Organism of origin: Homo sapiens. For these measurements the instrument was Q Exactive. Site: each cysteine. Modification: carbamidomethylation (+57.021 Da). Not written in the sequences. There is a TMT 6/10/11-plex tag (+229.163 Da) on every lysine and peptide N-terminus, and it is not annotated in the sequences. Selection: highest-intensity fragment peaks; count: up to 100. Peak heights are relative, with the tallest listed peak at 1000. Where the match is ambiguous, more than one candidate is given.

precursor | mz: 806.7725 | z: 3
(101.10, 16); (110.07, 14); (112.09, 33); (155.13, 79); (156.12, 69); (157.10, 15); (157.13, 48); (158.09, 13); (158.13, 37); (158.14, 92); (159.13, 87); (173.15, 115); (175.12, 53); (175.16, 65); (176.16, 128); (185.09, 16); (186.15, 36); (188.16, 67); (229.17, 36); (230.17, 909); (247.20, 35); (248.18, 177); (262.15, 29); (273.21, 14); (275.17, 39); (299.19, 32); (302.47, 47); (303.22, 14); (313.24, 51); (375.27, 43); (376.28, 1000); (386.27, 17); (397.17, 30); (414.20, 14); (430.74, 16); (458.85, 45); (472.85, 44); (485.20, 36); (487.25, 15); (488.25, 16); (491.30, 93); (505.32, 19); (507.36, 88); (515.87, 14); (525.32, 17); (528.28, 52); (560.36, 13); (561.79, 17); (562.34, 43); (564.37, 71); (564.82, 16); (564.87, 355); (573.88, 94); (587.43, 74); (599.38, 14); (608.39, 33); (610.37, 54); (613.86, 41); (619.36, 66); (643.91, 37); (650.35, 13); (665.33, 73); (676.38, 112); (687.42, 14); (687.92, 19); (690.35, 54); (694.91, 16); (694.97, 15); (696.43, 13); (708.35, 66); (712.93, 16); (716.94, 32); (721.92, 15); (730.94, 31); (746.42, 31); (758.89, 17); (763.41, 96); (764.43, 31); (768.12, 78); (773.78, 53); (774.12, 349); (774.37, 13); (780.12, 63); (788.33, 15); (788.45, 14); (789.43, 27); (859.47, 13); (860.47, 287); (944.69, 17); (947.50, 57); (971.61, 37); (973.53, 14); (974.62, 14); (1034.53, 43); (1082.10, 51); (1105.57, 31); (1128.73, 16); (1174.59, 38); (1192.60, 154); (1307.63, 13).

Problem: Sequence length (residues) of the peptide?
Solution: It has 15 residues.

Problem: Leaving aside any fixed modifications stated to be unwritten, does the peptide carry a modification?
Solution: Yes, modified as follows: phosphorylation on S3.

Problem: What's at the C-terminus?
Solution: K (lysine).

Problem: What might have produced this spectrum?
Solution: KKS(+79.97)DSASSPSGGADK (0.99)

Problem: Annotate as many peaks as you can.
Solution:
  376.28 y1
  230.17 intact tag
  564.87 b4-H3PO4(2+)
  774.12 prec-H3PO4(3+)
  860.47 y7
  1192.60 y11
  676.38 y5
  763.41 y6
  491.30 y2
  507.36 b3-H3PO4(2+)
  587.43 b1
  619.36 y4
  947.50 y8
  472.85 b2(2+)
  562.34 y3
  1034.53 y9
  613.86 b4(2+)
  1174.59 y11-H2O
  643.91 b6-H3PO4(2+)
  485.20 internal PSGGAD
  608.39 b5-H3PO4(2+)
  1105.57 y10
  730.94 b8-H3PO4(2+)
  687.92 b7-H3PO4(2+) 13C
  944.69 b2
  1128.73 b4-H3PO4
  185.09 internal SP
  430.74 y7(2+)
  157.10 internal SP-CO
  687.42 b7-H3PO4(2+)
  1307.63 y12

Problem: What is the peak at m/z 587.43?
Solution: For m/z 587.43, the assignment is b1: the first residue (K), charge 1+.

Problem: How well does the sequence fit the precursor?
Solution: The calculated m/z equals 806.7731; accordingly, the error equals -0.7 ppm.

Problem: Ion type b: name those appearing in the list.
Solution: b1, b2 and b4.